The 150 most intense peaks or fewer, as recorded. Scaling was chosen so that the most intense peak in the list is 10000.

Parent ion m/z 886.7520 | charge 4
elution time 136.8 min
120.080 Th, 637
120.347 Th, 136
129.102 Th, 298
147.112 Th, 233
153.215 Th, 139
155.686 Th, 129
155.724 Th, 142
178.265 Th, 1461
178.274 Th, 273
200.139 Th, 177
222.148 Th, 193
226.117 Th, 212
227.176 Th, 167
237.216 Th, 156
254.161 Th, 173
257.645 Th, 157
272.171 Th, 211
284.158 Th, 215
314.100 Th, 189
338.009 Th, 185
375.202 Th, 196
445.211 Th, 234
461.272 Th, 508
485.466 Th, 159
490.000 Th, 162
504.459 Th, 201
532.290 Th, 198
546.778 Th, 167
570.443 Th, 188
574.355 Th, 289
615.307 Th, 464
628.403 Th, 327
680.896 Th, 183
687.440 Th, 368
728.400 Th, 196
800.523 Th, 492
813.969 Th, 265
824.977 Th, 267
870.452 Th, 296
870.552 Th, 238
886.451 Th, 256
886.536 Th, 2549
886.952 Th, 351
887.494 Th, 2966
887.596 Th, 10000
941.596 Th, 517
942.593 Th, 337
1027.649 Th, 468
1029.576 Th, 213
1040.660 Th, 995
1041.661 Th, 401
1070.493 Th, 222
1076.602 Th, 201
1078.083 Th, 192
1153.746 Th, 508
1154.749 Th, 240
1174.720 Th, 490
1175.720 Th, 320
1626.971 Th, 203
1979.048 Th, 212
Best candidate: FRVLQLLAVIMDNIGEIDESLFNLLILSLNK [90%]
Chemical formula: C163H271N39O46S
Theoretical neutral mass: 3542.9786 Da
Share of listed intensity explained: 24%
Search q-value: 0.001
Source protein: Condensin complex subunit 3 (YCG1, Q06680)
Position in protein: 135-165
Organism: Saccharomyces cerevisiae
Order taken from the database: F1-L7, M11-I14, G15-L21, N23-L24, S28-N30
Annotation:
120.080 immonium F
129.102 y1-H2O+
147.112 y1+
227.176 int. LL
375.202 int. LFN
461.272 y4+
574.355 y5+
687.440 y6+
800.523 y7+
813.969 b14++
870.552 b7+
941.596 b8+
942.593 b8+ M+1
1027.649 y9+
1040.660 b9+
1041.661 b9+ M+1
1153.746 b10+
1154.749 b10+ M+1
1174.720 y10+
1175.720 y10+ M+1

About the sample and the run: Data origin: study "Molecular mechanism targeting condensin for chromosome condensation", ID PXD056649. Biological source: Saccharomyces cerevisiae. Experimental condition: material: recombinant Sgo1 (350-590) with Ycg1 (6-932, delta 499-555)-Brn1 (384-529); treatment: BS3 crosslinking; extract: gel band, trypsin digest. Protease for the digest: trypsin. The instrument was Orbitrap Fusion Lumos.